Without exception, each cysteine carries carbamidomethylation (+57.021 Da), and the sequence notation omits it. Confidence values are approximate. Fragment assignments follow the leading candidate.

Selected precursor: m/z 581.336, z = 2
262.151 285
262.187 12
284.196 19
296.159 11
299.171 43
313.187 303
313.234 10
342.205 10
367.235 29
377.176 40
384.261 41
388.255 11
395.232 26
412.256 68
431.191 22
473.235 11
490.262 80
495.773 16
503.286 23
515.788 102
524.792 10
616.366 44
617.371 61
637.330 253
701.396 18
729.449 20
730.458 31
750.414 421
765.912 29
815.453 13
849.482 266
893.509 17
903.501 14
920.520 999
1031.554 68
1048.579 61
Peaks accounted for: 262.151 is y2; 377.176 is y3; 490.262 is y4; 637.330 is y5; 750.414 is y6; 849.482 is y7; 920.520 is y8; 1048.579 is y9; 524.792 is y9++; 313.187 is b3; 412.256 is b4; 473.235 is y4-NH3; 903.501 is y8-NH3; 1031.554 is y9-NH3; 515.788 is y9-H2O++; 296.159 is b3-NH3; 395.232 is b4-NH3; 384.261 is a4; 284.196 is internal-AVL; 299.171 is internal-QAV
Sequence: IQAVLFLDSR
Assignment confidence: 99%
Lower-ranked matches: -
Matched intensity: 90%
Taxon: Myxococcus xanthus
Measured neutral mass: 1160.657 Da
Order not fixed by the main ion series: S9-R10

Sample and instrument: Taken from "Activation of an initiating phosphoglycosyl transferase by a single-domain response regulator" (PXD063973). Taxon: Myxococcus xanthus DK 1622. Recorded for this sample: strain: DK1622 background; material: cells. Digestion of the proteins employed trypsin. Instrument and fragmentation method: Orbitrap Exploris 480, HCD.